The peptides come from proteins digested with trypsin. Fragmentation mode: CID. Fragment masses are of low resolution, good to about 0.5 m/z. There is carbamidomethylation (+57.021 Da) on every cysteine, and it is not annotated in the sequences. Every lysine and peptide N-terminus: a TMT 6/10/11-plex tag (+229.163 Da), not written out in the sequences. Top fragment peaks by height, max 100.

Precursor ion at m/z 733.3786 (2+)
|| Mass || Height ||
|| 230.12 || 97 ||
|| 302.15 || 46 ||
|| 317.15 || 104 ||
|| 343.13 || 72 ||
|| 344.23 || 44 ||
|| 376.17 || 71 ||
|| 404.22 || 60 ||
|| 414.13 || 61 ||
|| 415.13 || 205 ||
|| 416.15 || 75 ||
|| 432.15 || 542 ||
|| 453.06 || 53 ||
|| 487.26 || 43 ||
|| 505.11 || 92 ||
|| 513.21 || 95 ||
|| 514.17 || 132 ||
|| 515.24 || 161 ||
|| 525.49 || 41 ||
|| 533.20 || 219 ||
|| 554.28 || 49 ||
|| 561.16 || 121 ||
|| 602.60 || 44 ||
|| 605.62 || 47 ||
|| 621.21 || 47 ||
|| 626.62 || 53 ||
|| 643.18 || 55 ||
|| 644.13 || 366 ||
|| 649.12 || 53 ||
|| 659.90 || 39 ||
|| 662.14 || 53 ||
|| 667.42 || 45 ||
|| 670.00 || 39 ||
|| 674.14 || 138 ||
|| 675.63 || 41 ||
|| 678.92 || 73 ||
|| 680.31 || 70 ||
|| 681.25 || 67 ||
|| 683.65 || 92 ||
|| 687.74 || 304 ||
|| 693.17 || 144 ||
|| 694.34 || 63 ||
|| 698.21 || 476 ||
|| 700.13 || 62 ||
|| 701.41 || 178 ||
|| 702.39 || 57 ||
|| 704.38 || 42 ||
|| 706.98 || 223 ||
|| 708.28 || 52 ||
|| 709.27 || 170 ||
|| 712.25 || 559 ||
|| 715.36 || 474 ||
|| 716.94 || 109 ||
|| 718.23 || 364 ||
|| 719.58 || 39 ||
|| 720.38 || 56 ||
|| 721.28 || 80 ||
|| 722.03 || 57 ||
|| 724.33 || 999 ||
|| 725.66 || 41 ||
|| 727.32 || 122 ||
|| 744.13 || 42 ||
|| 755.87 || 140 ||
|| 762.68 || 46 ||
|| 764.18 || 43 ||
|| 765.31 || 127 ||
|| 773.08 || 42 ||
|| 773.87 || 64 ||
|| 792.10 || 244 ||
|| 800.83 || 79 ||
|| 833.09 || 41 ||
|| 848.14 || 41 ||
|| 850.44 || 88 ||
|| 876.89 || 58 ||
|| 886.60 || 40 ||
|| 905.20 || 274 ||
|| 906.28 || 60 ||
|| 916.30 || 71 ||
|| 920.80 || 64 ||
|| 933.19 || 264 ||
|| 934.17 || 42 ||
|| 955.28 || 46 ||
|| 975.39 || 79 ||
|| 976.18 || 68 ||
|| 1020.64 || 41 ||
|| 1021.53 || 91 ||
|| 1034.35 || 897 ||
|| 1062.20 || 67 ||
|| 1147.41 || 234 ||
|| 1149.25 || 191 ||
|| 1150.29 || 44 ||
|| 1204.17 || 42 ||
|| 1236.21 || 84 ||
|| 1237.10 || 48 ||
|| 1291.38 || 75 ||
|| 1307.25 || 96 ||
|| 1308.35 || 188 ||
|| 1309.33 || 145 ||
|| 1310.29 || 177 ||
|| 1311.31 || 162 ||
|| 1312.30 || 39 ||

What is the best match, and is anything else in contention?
{"SSECVLELGSR": "99%"}

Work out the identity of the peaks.
precursor-H2O++ (724.33); b7 (1034.35); y4 (432.15); b6 (905.20); y8 (933.19); b5 (792.10); b8 (1147.41); b3 (533.20); y4-NH3 (415.13); y10 (1149.25); b3-H2O (515.24); b4 (693.17); y6 (674.14); y5 (561.16); b1 (317.15); a3 (505.11); b10 (1291.38); y4-NH3 M+1 (416.15); a2 (376.17); y8-NH3 (916.30); b4 M+1 (694.34); y4-H2O (414.13); b6 M+1 (906.28); b2 (404.22); y10 M+1 (1150.29); y8 M+1 (934.17)

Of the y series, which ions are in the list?
y4, y5, y6, y8 and y10.

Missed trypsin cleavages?
Missed sites: 0.

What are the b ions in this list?
b1, b2, b3, b4, b5, b6, b7, b8 and b10.